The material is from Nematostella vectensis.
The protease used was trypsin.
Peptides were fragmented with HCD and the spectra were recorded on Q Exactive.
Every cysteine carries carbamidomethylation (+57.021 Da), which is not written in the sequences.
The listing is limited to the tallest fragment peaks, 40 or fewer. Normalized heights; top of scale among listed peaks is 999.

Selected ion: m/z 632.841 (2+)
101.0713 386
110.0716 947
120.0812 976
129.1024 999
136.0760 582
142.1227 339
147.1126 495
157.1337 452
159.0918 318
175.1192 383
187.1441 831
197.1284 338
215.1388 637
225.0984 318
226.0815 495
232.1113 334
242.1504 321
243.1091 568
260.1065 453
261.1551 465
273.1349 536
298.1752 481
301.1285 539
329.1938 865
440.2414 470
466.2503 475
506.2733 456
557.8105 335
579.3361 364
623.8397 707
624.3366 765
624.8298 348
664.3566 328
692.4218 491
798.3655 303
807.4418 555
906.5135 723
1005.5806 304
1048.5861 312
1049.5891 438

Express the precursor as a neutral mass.
1263.667 Da. Working: subtract the proton mass 1.00728 from the m/z, then multiply by 2.

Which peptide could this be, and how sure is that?
QMVVDILHPGR
Posterior probability: 90%

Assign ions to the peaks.
101.07 (a1), 110.07 (H immonium), 175.12 (y1), 232.11 (a2), 260.11 (b2), 329.19 (y3), 466.25 (y4), 579.34 (y5), 623.84 (precursor-H2O^2), 624.34 (precursor-NH3^2), 692.42 (y6), 807.44 (y7), 906.51 (y8), 1005.58 (y9)